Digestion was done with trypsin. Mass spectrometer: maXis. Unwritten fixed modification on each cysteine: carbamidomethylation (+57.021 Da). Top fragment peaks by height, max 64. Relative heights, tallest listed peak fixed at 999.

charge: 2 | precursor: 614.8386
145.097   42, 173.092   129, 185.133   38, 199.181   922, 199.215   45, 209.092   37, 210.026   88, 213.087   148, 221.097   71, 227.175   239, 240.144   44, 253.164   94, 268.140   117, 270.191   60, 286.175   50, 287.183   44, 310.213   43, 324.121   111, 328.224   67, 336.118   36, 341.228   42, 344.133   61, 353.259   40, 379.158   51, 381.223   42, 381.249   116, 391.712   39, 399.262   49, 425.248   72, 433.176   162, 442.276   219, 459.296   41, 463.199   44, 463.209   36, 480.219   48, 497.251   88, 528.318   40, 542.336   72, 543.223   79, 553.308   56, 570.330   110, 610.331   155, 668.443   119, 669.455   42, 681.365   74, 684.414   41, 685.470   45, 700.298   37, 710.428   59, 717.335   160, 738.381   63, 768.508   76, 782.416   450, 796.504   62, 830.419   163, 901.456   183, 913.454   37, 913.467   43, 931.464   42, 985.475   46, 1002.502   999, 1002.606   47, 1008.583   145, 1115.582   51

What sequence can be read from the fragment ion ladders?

The precursor at m/z 614.8386 with charge 2+ has a neutral mass of 1227.663 Da.

From the C-terminus, the y series, with water plus one proton (19.018) as its origin:
y2 221.097: +202.079 = a gap that could be A + M, or T + T
y3 336.118: +115.021 = D
y4 433.176: +97.058 = P
y6 717.335: +284.159 = a gap that could be Q + R
y7 830.419: +113.084 = L/I
y8 901.456: +71.037 = A
y9 1002.502: +101.046 = T
y10 1115.582: +113.080 = L/I
MH+ exceeds the last y ion by 113.09, corresponding to L/I

Take a proton (1.007) as the start and read the b series from the N-terminus:
b2 227.175: +226.168 = a gap consistent with L/I + L/I
b3 328.224: +101.049 = T
b4 399.262: +71.038 = A
b6 668.443: +269.181 = a gap that could be L/I + R
b7 796.504: +128.061 = Q
b9 1008.583: +212.079 = a gap that could be D + P
Delta (MH+ - H2O - last b): 202.08 = a gap that could be A + M, or D + S, or T + T

Between the cleavages of b 668.443 and y 717.335, by the precursor mass: 156.10 = R

Reading, N- to C-terminus: LLTALRQPD<gap 202.079> (unresolved stretches are given as masses). Any L could be I.

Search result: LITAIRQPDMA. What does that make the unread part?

Gap 202.079 -> MA (202.078)
Its calculated mass is 1227.665 Da, and the precursor gives 1227.663.

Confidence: high, 99%
Marked peaks:
m/z 221.097: y2
m/z 336.118: y3
m/z 433.176: y4
m/z 717.335: y6
m/z 830.419: y7
m/z 901.456: y8
m/z 1002.502: y9
m/z 1115.582: y10
m/z 227.175: b2
m/z 328.224: b3
m/z 399.262: b4
m/z 668.443: b6
m/z 796.504: b7
m/z 1008.583: b9
m/z 543.223: y5-H2O
m/z 985.475: y9-NH3
m/z 310.213: b3-H2O
m/z 381.249: b4-H2O
m/z 199.181: a2
m/z 768.508: a7
m/z 145.097: internal TA-CO
m/z 173.092: internal TA
m/z 213.087: internal PD
m/z 270.191: internal IR
m/z 286.175: internal ITA
m/z 341.228: internal AIR
m/z 442.276: internal TAIR